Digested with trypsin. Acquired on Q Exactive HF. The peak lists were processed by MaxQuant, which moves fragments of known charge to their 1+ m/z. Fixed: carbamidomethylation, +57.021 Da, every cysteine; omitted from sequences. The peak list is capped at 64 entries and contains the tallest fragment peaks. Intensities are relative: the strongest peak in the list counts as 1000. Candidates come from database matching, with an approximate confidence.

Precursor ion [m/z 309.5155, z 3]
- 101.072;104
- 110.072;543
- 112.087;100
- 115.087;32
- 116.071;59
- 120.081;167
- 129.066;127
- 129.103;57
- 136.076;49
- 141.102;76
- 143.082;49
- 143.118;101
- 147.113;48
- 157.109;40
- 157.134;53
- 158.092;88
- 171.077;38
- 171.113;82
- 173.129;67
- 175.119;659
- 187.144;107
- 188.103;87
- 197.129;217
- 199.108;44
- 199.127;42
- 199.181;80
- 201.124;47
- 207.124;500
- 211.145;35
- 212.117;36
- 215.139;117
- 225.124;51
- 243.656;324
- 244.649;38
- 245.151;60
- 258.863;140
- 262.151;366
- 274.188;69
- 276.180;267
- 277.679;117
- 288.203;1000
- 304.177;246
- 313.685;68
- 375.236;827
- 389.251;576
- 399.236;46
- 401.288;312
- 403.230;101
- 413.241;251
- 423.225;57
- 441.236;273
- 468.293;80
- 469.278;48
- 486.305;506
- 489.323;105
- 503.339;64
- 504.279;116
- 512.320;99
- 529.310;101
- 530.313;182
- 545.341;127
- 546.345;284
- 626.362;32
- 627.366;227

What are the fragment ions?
{"y2+": 288.203, "y1+": 175.119, "y3+": 389.251, "H immonium": 110.072, "y4+": 486.305, "y4++": 243.656, "b3+": 441.236, "a2+": 276.180, "a3+": 413.241, "b2+": 304.177, "int. TL-H2O": 197.129, "F immonium": 120.081, "int. TL": 215.139, "int. TL-CO": 187.144, "R-NH3 immonium": 112.087, "y1-NH3+": 158.092, "int. PT-CO": 171.113, "y4-H2O+": 468.293, "b3-H2O+": 423.225, "y4-NH3+": 469.278, "int. PT": 199.108, "y1-H2O+": 157.109, "b3-H2O++": 212.117}

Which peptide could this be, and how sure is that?
RFHPTLR, high